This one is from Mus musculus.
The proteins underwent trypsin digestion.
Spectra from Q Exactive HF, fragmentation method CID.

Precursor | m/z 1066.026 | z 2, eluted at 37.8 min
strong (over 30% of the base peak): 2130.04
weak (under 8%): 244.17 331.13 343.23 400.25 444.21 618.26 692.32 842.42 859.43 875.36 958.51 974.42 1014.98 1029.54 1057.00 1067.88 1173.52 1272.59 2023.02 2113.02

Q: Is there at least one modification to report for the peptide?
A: Yes, specifically propionamide on C5 and carbamidomethylation on C12.

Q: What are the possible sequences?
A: NSEIC[Propionamide]QEVQAVC[Carbamidomethyl]DALGVPK
Estimated confidence: probable

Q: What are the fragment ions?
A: 244.17 [y2 +PK] | 343.23 [y3 +V] | 400.25 [y4 +G] | 859.43 [y8] | 958.51 [y9 +V] | 1029.54 [y10 +A] | 331.13 [b3 +NSE] | 444.21 [b4 +I] | 618.26 [b5 +C[Propionamide]] | 875.36 [b7 +QE] | 974.42 [b8 +V] | 1173.52 [b10 +QA] | 1272.59 [b11 +V] | 842.42 [y8-NH3] | 1057.00 [p-H2O++]

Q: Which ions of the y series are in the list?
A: y2, y3, y4, y8, y9 and y10.

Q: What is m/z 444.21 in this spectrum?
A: That's b4 at m/z 444.21, in other words the first 4 residues (NSEI), charge 1+.